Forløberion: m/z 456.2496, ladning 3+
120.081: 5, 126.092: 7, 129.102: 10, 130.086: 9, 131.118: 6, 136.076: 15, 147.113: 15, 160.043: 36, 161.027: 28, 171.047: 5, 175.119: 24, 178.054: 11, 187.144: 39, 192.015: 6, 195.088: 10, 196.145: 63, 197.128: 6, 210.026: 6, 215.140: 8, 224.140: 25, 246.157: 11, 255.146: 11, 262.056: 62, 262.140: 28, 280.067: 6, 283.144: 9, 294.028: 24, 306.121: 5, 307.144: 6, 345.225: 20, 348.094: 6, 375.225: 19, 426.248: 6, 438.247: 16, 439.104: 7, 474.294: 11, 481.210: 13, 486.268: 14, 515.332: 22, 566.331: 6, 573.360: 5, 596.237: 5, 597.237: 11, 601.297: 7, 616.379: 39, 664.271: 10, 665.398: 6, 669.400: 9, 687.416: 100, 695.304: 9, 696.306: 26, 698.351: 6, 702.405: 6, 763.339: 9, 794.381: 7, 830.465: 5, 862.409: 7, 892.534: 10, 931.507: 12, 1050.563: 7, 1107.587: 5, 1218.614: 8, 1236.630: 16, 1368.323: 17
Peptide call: LQGHTQEVVLDK (high)
Monoisotopic mass: 1365.7252 Da
Share of listed intensity explained: 19%
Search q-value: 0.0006
Taxon: Mus musculus
Neutral mass: 1365.727 Da
Peptide ends: one end was not made by the enzyme
Residues the ladder does not order: L1-H4
Interpreted peaks: y2 262.140, b2-H2O 224.140, y3 375.225, y11-NH3 1236.630, y1 147.113, y8 931.507, y4 474.294, y1-H2O 129.102, y1-NH3 130.086, y9-H2O 1050.563, b7 794.381, y6 702.405, y10-H2O 1107.587, y5 573.360, y7 830.465

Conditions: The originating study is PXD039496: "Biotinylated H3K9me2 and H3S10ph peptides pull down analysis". Biological source: Mus musculus. The sample: strain: EGFP-SSC cell line; material: spermatogonial stem cell lysate; treatment: H3S10ph peptide bait; time: 48 h differentiation co-culture; extract: biotin-streptavidin peptide pull-down, on-bead digest. Peptides were generated by digestion with trypsin. The experiment used Orbitrap Fusion Lumos as its mass spectrometer. Note that fragments of known charge are reported as if singly charged.